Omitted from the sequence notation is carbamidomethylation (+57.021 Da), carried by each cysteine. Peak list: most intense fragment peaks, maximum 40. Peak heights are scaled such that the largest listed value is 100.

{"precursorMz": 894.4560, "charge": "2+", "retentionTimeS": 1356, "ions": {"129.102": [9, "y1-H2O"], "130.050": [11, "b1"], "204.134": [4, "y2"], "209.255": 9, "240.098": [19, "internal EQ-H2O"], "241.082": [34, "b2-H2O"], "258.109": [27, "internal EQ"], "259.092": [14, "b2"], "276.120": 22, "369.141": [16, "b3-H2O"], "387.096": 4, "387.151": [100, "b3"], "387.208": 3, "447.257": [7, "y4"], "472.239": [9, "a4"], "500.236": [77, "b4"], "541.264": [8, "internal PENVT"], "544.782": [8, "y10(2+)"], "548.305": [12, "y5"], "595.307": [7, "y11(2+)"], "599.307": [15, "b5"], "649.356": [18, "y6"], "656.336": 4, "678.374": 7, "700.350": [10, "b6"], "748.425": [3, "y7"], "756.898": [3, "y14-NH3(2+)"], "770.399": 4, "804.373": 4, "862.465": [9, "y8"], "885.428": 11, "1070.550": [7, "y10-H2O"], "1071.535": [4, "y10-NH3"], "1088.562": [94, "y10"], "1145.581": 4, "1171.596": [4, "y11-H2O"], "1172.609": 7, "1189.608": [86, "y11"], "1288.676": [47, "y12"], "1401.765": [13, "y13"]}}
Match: [Acetyl]-SEQLVTPENVTTKDGK
ID confidence: secure
Mods: acetylation on the N-terminus; Elemental formula: C75H126N20O30; Precursor mass error: +1.4 ppm; Intensity explained: 90%; Cleavages seen: 12 of 15; Precursor neutral mass: 1786.897 Da; Stretches of unproven order: P7-E8, K13-D14, G15-K16

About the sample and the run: The proteins were cleaved with trypsin. Peptides were fragmented with HCD and the spectra were recorded on Q Exactive.